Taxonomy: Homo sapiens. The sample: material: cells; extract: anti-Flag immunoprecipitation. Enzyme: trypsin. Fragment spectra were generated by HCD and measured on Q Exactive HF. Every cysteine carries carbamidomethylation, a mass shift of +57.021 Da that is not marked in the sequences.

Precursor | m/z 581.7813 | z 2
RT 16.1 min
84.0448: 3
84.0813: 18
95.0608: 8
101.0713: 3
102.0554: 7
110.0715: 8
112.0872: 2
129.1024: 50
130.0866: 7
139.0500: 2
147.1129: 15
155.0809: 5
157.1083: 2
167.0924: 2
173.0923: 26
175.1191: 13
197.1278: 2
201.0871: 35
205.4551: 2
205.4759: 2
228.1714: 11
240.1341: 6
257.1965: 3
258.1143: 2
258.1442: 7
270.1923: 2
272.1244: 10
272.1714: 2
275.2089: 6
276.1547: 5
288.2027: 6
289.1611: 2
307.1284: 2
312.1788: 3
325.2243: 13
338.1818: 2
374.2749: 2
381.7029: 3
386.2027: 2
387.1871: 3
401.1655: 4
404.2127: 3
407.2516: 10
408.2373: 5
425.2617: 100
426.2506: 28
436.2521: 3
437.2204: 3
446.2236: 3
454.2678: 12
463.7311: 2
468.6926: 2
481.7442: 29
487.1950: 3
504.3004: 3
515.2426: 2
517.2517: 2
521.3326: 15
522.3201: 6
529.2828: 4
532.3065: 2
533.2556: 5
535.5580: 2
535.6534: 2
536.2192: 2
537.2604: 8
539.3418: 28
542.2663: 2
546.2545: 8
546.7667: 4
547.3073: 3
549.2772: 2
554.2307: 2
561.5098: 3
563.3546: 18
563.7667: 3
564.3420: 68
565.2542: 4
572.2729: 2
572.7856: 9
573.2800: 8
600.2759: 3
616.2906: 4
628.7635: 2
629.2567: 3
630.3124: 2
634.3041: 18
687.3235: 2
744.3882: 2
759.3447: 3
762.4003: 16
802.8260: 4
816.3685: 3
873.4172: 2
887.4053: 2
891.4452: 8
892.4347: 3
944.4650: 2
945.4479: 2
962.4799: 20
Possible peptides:
* AEAEKTEQEK - almost certain, 99%
Elemental formula: C47H79N13O21
Error: -2.8 ppm
Share of listed intensity explained: 40%
Neutral mass: 1161.548 Da
Order taken from the database: A1-E2
Peak assignments:
- y1-H2O, 129.1024
- b2, 201.0871
- y8++, 481.7442
- a2, 173.0923
- y8, 962.4799
- imm(K-NH3), 84.0813
- y5, 634.3041
- y6, 762.4003
- y1, 147.1129
- b3, 272.1244
- y7, 891.4452
- y9-H2O++, 537.2604
- y2-H2O, 258.1442
- imm(E), 102.0554
- y1-NH3, 130.0866
- y4, 533.2556
- y2, 276.1547
- b4, 401.1655
- y5-H2O, 616.2906
- y3-NH3, 387.1871
- y6++, 381.7029
- y7-H2O++, 437.2204
- y3, 404.2127
- imm(E-H2O), 84.0448
- imm(Q), 101.0713
- y7++, 446.2236
- b7, 759.3447
- y3-H2O, 386.2027
- b8, 887.4053
- y8-NH3, 945.4479
- b6, 630.3124
- y8-H2O, 944.4650
- y4-H2O, 515.2426
- y6-H2O, 744.3882